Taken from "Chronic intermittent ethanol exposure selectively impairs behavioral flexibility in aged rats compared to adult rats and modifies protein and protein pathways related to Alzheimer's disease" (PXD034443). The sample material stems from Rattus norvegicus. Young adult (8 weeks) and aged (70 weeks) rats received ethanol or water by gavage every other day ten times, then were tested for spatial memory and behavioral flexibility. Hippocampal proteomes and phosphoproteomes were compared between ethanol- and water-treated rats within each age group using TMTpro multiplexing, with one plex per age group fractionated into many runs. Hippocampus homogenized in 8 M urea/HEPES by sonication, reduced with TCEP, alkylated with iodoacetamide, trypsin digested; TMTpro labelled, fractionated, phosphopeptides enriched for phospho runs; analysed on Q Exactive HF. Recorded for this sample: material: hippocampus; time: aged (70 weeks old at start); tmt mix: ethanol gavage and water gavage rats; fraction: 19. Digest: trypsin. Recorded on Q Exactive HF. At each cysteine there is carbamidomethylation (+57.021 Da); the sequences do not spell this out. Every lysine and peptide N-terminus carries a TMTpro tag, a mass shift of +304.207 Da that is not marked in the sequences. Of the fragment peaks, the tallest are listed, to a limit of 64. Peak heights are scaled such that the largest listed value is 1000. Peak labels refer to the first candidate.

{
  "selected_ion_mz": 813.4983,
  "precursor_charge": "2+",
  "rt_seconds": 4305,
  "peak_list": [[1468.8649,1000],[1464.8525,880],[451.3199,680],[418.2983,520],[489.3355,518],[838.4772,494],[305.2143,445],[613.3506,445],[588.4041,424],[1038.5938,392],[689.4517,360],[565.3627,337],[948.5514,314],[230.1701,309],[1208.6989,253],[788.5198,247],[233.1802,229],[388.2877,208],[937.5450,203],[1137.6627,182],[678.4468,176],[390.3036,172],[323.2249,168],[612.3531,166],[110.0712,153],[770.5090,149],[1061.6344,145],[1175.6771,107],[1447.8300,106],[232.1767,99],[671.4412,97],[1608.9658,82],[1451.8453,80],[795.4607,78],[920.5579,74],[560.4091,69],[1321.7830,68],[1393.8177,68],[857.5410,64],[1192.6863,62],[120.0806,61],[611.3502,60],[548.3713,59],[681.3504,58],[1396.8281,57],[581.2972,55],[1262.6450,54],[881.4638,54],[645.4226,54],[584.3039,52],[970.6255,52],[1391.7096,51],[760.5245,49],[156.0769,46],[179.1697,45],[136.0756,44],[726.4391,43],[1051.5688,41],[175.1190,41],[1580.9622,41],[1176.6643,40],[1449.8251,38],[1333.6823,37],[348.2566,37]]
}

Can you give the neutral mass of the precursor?
Mass (neutral) 1624.982 Da, computed as (m/z − 1.00728) × 2.

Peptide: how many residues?
9 residues long.

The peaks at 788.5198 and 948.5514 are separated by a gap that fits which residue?
Subtraction gives 160.0316, which matches the residue mass of cysteine (C) with carbamidomethylation (160.0306).

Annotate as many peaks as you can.
  451.32 y1 +K
  565.36 y2 +N
  678.45 y3 +I
  838.48 y4 +C
  937.55 y5 +V
  1038.59 y6 +T
  1137.66 y7 +V
  1208.70 y8 +A
  418.30 b1 +L
  489.34 b2 +A
  588.40 b3 +V
  689.45 b4 +T
  788.52 b5 +V
  948.55 b6 +C
  1061.63 b7 +I
  1175.68 b8 +N
  671.44 b4-H2O
  770.51 b5-H2O
  390.30 a1
  560.41 a3
  760.52 a5
  920.56 a6
  305.21 intact tag

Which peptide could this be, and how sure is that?
LAVTVCINK
Reliability: 99%
Alternatives: none

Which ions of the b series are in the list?
b1, b2, b3, b4, b5, b6, b7 and b8.

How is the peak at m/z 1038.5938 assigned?
It is y6 at m/z 1038.5938: the last 6 residues (TVCINK), charge 1+.